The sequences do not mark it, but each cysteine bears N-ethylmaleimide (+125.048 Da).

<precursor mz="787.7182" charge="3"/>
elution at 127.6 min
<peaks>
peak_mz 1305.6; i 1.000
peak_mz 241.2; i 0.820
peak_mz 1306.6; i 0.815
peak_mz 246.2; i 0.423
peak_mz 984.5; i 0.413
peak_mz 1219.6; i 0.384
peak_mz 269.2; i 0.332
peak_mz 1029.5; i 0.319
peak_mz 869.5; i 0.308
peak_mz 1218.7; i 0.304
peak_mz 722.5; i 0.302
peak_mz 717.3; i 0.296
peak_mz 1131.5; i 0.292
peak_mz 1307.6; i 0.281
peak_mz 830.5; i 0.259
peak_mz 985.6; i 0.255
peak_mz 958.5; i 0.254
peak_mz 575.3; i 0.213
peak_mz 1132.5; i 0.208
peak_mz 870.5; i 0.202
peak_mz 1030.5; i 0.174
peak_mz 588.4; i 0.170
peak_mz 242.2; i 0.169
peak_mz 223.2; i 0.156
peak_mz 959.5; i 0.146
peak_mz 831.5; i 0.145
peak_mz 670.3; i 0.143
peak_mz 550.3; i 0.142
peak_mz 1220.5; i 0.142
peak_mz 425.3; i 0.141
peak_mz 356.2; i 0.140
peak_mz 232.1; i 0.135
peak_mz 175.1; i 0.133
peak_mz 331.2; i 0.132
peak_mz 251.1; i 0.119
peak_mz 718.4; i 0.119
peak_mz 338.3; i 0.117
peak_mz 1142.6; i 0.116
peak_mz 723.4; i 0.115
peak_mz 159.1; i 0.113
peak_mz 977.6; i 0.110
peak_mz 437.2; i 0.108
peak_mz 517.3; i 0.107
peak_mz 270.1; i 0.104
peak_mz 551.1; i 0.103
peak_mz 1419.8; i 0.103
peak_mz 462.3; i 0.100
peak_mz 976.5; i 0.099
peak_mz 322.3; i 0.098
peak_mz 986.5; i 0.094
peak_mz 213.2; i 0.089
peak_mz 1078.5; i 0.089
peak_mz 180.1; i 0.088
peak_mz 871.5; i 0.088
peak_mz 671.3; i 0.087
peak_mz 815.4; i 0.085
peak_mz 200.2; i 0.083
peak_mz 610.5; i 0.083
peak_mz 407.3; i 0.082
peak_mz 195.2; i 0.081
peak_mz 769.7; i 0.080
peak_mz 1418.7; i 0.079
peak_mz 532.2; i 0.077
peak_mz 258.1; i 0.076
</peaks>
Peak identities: 159.1 imm W; 175.1 y1; 232.1 y2; 331.2 y3; 517.3 y4; 532.2 b5-H2O; 550.3 b5; 588.4 y5; 610.5 b10 2+; 717.3 y6; 718.4 y6 isotope; 815.4 b7-H2O; 830.5 y7; 831.5 y7 isotope; 958.5 y8; 959.5 y8 isotope; 1029.5 y9; 1142.6 y10; 1219.6 b10; 1220.5 b10 isotope
Likeliest peptide: LMGM[Oxidation]TPWEQELAQLEAWVGR
Reliability: 65%
Other contenders: LM[Oxidation]GMTPWEQELAQLEAWVGR (35%)
Source protein: Rho guanine nucleotide exchange factor 1 (ARHGEF1, Q92888)
Residues: 162-181
Species: Homo sapiens
Precursor neutral mass: 2360.133 Da

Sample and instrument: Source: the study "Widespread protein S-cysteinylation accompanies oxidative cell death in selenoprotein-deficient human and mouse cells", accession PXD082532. The study's record names Homo sapiens and Mus musculus. Sample details: extract: in-gel tryptic digest. For digestion, trypsin was used. The spectra come from Orbitrap Fusion Lumos, and fragmentation was by HCD. MS2 resolution: low (0.5 m/z tolerance).